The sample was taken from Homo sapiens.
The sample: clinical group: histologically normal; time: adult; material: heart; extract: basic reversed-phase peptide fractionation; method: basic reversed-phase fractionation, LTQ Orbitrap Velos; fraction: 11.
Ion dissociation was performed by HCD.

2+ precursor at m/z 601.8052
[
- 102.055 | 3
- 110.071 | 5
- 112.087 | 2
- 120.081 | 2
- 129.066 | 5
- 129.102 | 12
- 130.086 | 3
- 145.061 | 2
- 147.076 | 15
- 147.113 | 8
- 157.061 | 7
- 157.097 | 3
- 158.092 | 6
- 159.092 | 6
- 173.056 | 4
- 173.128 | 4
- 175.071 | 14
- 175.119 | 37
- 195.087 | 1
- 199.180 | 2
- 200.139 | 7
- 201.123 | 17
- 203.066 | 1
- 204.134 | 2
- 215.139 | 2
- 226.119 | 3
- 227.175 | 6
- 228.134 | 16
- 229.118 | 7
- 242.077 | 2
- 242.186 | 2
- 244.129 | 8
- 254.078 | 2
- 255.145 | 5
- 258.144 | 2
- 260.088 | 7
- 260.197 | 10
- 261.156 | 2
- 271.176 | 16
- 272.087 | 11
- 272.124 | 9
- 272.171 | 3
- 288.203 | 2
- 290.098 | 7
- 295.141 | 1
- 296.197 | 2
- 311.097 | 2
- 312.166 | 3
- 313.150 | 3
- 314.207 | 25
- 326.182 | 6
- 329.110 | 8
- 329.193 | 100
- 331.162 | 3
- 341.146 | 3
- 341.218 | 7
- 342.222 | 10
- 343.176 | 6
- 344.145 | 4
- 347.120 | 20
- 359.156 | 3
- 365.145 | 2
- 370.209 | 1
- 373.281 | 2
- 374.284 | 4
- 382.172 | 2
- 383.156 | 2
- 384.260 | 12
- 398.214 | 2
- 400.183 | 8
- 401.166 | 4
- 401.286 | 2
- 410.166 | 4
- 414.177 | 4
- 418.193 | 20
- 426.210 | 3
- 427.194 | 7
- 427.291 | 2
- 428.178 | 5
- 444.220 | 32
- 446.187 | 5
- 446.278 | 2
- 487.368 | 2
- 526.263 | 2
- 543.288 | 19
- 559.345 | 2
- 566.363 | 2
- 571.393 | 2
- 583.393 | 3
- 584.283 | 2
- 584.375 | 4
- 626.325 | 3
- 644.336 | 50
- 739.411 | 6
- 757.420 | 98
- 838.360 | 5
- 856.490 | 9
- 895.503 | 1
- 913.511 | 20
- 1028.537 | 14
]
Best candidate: SSDGVLTVN[Deamidated]GPR - very strong, 99%
Modified residues: deamidation on N9 | Elemental formula: C49H83N15O20 | Calculated monoisotopic mass: 1201.5939 Da | Precursor error: +1.6 ppm | Backbone bonds with an ion: 10 of 11 | Protein match: Alpha-crystallin B chain (CRYAB, P02511) | Position in protein: 138-149 | Neutral mass: 1201.596 Da
Interpreted peaks: immonium R-NH3 at 112.087; internal GV-CO at 129.102; internal DG-CO at 145.061; a2 at 147.076; b2-H2O at 157.061; internal GV at 157.097; y1-NH3 at 158.092; internal DG at 173.056; internal TV-CO at 173.128; b2 at 175.071; y1 at 175.119; internal TV at 201.123; internal SD at 203.066; internal LT at 215.139; internal SDG-H2O at 242.077; y2-NH3 at 255.145; internal SDG at 260.088; b3-H2O at 272.087; internal DGV at 272.124; y2 at 272.171; b3 at 290.098; internal VLT-H2O at 296.197; y3-NH3 at 312.166; internal VLT at 314.207; b4-H2O at 329.110; y3 at 329.193; b4 at 347.120; internal SDGV at 359.156; y7-H2O++ at 370.209; a5 at 418.193; y4-H2O at 426.210; y4-NH3 at 427.194; b5-H2O at 428.178; y4 at 444.220; b5 at 446.187; y5-NH3 at 526.263; y5 at 543.288; y6-H2O at 626.325; y6 at 644.336; y7-H2O at 739.411; y7 at 757.420; y8 at 856.490; y9-H2O at 895.503; y9 at 913.511; y10 at 1028.537